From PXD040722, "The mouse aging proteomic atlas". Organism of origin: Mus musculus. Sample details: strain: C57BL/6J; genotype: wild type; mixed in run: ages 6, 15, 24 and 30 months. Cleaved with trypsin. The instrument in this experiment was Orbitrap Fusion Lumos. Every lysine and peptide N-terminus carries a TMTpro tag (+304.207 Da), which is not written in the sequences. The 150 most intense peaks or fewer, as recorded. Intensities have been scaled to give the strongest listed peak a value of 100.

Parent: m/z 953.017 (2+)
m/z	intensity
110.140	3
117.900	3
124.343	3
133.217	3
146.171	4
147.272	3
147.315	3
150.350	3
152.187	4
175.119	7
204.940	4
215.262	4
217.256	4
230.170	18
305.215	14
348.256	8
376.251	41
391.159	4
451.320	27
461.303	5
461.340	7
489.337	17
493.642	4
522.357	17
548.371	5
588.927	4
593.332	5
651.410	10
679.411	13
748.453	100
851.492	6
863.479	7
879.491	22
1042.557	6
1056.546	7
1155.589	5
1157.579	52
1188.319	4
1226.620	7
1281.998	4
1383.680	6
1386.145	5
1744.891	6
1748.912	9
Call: AIW[Trp->Kynurenin]AEYDPEAK (confidence 90%)
PTMs: oxidation to kynurenine on W3
Elemental formula: C75[13C]14H135N15[15N]4O26
Share of listed intensity explained: 73%
Protein: Voltage-dependent L-type calcium channel subunit alpha-1S (Cacna1s, Q02789)
Protein positions: 1404-1414
Taxon: Mus musculus
Order taken from the database: P8-E9
Identified fragments: 748.453 y4, 1157.579 b7, 376.251 b1, 451.320 y1, 879.491 b5, 489.337 b2, 522.357 y2, 305.215 tag ion, 679.411 b3, 348.256 a1, 1226.620 y8, 863.479 y5, 461.340 a2, 851.492 a5, 1042.557 b6, 1383.680 b9, 1155.589 y7, 391.159 internal-W[Trp->Kynurenin]AE